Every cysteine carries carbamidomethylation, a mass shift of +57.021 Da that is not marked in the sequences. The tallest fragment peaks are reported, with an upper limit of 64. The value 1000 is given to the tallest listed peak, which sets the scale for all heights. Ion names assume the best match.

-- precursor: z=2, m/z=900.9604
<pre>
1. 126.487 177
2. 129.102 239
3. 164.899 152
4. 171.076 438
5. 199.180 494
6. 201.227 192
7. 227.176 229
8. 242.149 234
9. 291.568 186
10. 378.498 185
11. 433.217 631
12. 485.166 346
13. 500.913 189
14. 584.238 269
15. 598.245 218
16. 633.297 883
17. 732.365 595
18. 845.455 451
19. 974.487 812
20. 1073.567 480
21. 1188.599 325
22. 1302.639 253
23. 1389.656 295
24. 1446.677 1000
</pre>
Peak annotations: y4 at 433.217, y6 at 633.297, y7 at 732.365, y8 at 845.455, y9 at 974.487, y10 at 1073.567, y11 at 1188.599, y12 at 1302.639, y13 at 1389.656, y14 at 1446.677, b2 at 227.176, a2 at 199.180, internal LQ at 242.149
Top candidate: ILQGSNDVELVAEGNSR [0.99]
Elemental formula: C74H125N23O29
Theoretical neutral mass: 1799.9014 Da
Mass error: +2.7 ppm
Matched intensity: 72%
Backbone bonds with an ion: 11 of 16
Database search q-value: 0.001
Neutral mass: 1799.906 Da
Specificity: one end was not made by the enzyme
Order taken from the database: A12-E13, G14-R17

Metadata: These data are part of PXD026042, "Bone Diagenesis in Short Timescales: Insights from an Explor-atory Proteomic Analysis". Species of origin: Rattus rattus. Recorded for this sample: material: limb bone; extract: acid-insoluble guanidine hydrochloride extract. Enzyme used for proteolysis: trypsin. The instrument used was Q Exactive HF.